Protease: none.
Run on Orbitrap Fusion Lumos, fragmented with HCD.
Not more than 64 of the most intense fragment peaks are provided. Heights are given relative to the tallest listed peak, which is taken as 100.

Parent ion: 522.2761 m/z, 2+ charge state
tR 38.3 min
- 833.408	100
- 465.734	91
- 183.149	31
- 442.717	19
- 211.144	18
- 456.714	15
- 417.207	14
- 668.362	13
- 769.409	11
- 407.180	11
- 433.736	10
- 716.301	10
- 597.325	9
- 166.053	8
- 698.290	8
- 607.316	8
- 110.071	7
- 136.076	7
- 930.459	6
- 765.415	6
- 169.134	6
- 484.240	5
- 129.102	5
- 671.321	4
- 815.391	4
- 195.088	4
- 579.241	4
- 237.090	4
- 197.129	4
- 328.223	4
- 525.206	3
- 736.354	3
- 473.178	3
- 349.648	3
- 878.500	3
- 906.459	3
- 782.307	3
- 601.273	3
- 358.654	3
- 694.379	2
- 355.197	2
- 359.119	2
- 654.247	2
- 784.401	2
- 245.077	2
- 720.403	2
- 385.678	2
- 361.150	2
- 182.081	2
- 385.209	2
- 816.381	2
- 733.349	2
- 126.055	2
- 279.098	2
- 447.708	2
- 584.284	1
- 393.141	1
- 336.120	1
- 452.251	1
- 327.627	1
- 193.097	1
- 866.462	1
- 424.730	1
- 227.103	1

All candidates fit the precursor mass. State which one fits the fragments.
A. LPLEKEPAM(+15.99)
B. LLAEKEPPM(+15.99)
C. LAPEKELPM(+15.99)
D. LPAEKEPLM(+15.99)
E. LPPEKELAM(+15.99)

E (LPPEKELAM(+15.99)).

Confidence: 99%
Peak assignments:
166.053 y1
183.149 a2
211.144 b2
227.103 internal PE
237.090 y2
355.197 internal PEK
385.209 y7-CH4SO^2
417.207 y7^2
433.736 y8-CH4SO^2
452.251 internal PPEK
465.734 y8^2
484.240 internal PEKE
597.325 internal PEKEL
607.316 y5
668.362 internal PEKELA
694.379 b6
736.354 y6
769.409 y7-CH4SO
815.391 y7-H2O
816.381 y7-NH3
833.408 y7
866.462 y8-CH4SO
878.500 b8
930.459 y8
Likely interfering peptide: HGYDKDPVL (2+, m/z 522.26): b2 195.088, y3 328.223, b4 473.178, b5 601.273, b6 716.301, y8 906.459